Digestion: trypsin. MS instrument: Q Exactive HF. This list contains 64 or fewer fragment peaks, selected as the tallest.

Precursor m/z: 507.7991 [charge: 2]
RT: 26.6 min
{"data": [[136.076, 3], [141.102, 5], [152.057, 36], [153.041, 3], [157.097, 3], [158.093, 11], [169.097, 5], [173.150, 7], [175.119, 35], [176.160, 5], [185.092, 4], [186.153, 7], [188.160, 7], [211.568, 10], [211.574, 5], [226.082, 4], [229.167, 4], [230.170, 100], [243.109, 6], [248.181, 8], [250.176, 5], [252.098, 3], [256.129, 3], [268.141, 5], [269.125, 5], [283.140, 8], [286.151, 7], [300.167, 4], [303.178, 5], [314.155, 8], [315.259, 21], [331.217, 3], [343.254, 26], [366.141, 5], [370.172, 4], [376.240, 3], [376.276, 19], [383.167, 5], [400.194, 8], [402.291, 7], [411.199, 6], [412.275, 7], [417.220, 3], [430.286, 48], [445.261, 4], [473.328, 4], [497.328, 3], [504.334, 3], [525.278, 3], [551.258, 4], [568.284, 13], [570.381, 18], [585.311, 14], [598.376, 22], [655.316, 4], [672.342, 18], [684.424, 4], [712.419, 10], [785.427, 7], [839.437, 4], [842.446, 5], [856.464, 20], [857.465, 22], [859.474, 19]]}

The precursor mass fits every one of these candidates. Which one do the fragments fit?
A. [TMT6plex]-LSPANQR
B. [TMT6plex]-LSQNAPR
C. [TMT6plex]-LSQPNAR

Best fit: A

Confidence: almost certain, 98%
Labelled peaks: y1 at 175.119 | y2 at 303.178 | y3 at 417.220 | y5 at 585.311 | y6 at 672.342 | b1 at 343.254 | b2 at 430.286 | b4 at 598.376 | b5 at 712.419 | y1-NH3 at 158.093 | y2-NH3 at 286.151 | y3-NH3 at 400.194 | y5-NH3 at 568.284 | y6-NH3 at 655.316 | b2-H2O at 412.275 | a1 at 315.259 | a2 at 402.291 | a4 at 570.381 | a5 at 684.424 | int(SPA) at 256.129 | int(PAN) at 283.140 | int(SPAN) at 370.172 | int(PANQ) at 411.199 | intact tag at 230.170